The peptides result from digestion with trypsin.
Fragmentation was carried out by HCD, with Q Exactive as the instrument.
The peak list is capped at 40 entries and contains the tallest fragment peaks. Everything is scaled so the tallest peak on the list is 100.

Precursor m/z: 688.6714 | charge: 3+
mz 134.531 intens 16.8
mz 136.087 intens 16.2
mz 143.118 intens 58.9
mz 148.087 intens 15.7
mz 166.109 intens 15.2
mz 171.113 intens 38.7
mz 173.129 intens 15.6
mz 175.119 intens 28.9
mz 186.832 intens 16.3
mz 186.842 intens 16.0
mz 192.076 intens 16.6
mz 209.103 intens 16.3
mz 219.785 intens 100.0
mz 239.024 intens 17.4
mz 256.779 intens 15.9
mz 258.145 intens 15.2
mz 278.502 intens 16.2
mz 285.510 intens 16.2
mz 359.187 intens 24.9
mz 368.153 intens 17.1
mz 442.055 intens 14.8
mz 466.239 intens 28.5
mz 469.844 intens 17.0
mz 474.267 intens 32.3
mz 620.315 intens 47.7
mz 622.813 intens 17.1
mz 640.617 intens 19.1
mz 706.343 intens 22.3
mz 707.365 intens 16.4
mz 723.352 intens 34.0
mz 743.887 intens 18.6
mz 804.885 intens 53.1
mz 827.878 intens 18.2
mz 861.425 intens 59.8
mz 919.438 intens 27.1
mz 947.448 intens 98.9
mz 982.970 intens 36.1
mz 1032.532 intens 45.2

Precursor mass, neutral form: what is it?
Take the m/z, subtract 1.00728, multiply what remains by 3, and you get 2062.992 Da.

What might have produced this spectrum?
VAGDLYNSLAERGEDAVER
Certainty: near certain, 99%

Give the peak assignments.
y17²⁺ = 947.448, y15²⁺ = 861.425, a2 = 143.118, y14²⁺ = 804.885, b2 = 171.113, y18²⁺ = 982.970, y13²⁺ = 723.352, y4 = 474.267, y1 = 175.119, y11²⁺ = 622.813

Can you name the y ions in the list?
y1, y4, y11, y13, y14, y15, y17 and y18.

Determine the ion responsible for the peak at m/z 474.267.
Ion y4 is the peak at m/z 474.267: the last 4 residues (AVER), charge 1+.

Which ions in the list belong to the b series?
b2.

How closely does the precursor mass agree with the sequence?
The deviation from the calculated m/z of 688.6713 is +0.2 ppm.